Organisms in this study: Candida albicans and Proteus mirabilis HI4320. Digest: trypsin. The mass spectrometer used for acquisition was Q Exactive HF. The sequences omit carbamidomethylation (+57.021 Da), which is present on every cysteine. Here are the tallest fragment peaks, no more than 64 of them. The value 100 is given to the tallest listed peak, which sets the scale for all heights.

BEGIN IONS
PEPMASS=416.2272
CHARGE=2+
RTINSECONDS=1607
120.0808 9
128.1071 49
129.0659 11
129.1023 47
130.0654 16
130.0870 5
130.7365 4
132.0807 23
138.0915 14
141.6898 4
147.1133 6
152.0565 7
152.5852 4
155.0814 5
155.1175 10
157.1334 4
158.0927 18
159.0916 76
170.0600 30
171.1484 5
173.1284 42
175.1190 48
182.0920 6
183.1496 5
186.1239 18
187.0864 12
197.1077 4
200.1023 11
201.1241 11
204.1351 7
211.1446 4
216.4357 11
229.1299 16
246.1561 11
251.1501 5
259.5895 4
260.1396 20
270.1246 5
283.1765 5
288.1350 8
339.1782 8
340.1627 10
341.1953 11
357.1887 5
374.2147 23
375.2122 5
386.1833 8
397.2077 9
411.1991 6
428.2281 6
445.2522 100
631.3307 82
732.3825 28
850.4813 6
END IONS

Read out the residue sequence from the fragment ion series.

The neutral mass calculated from the precursor m/z 416.2272 and charge 2+ is 830.440 Da.

Start at 19.018 (water plus a proton) and follow the y series from the C-terminus:
y1 175.1190: +156.1012 = R
y2 246.1561: +71.0371 = A
y3 374.2147: +128.0586 = Q
y4 445.2522: +71.0375 = A
y5 631.3307: +186.0785 = W
y6 732.3825: +101.0518 = T
MH+ exceeds the last y ion by 99.06, corresponding to V

Result: VTWAQAR, 830.440 Da (calculated).

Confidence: 0.99
Annotated peaks: 175.1190: y1 | 246.1561: y2 | 374.2147: y3 | 445.2522: y4 | 631.3307: y5 | 732.3825: y6 | 201.1241: b2 | 158.0927: y1-NH3 | 229.1299: y2-NH3 | 357.1887: y3-NH3 | 428.2281: y4-NH3 | 173.1284: a2 | 200.1023: int(AQ) | 260.1396: int(TW-CO) | 270.1246: int(TW-H2O) | 288.1350: int(TW) | 386.1833: int(WAQ) | 159.0916: imm(W)